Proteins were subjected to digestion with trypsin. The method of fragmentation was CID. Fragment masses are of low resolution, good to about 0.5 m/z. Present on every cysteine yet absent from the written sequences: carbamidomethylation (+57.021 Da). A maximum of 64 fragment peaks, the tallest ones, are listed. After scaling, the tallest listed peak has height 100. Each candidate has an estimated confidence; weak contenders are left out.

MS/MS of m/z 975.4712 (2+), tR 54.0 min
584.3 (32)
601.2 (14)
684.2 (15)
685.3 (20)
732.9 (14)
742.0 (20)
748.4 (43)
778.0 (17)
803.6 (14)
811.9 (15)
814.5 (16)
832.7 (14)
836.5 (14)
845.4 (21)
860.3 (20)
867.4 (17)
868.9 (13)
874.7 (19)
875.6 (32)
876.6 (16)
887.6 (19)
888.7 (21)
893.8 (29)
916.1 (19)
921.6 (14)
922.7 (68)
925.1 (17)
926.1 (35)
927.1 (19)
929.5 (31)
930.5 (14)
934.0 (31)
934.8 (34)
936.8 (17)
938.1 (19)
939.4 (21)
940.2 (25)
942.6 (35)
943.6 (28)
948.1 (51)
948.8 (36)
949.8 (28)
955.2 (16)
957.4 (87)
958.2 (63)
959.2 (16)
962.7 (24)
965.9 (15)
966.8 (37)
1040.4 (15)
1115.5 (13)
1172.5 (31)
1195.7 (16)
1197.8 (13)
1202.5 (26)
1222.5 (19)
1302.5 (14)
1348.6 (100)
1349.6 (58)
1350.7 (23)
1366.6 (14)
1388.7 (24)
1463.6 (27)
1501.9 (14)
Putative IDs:
- LM(+15.99)STLSEGGEDETPLQVK | very high
Molecular formula: C81H136N20O33S
Calculated monoisotopic mass: 1948.9299 Da
Precursor error: -1.1 ppm
Matched intensity: 26%
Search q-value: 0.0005
Order taken from the database: L1-M2, S3-L5, S6-E7, G9-E10, L15-K18
Matched peaks: 1348.6 b13-H2O | 1349.6 b13-H2O isotope | 966.8 precursor-H2O(2+) | 584.3 y5 | 1172.5 y11 | 929.5 y8 | 1463.6 b14 | 1388.7 y13 | 845.4 y16(2+) | 685.3 y6 | 814.5 y7 | 930.5 y8 isotope | 1366.6 b13 | 1115.5 y10